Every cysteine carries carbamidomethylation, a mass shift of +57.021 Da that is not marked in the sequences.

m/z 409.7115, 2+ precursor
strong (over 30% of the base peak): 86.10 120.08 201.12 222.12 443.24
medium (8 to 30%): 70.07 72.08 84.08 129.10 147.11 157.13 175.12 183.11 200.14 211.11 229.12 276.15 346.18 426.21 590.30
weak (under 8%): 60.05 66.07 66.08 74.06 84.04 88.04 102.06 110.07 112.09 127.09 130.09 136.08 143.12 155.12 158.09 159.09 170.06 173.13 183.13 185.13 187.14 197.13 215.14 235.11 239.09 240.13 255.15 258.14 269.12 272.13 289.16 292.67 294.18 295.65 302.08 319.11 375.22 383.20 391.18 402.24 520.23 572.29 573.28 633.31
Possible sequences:
1. EVFPGNR: very high, 98%
PTMs: none; Precursor mass error: +0.2 ppm; Protein: Spermatogenesis-associated serine-rich protein 2 (Spats2, Q8K1N4); Residues: 442-448; Protein's organism: Mus musculus; Order not fixed by the main ion series: E1-V2
Peak assignments:
y1: 175.12
y2: 289.16
y3: 346.18
y4: 443.24
y4 2+: 222.12
y5: 590.30
y5 2+: 295.65
b2: 229.12
y1-NH3: 158.09
y2-NH3: 272.13
y4-NH3: 426.21
y5-NH3: 573.28
b2-H2O: 211.11
a1: 102.06
a2: 201.12
int(PGN): 269.12
P immonium: 70.07
V immonium: 72.08
E-H2O immonium: 84.04
R-NH3 immonium: 112.09
F immonium: 120.08

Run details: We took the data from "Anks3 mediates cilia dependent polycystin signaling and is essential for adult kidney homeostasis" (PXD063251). Biological source: Mus musculus. Recorded for this sample: strain: Pkd1 flox/flox; Pax8rtTA; TetOCre; material: primary kidney cell culture; extract: anti-Anks3 immunoprecipitate, 75 kDa gel band. The digestion used trypsin. Mass spectrometer: Q Exactive Plus.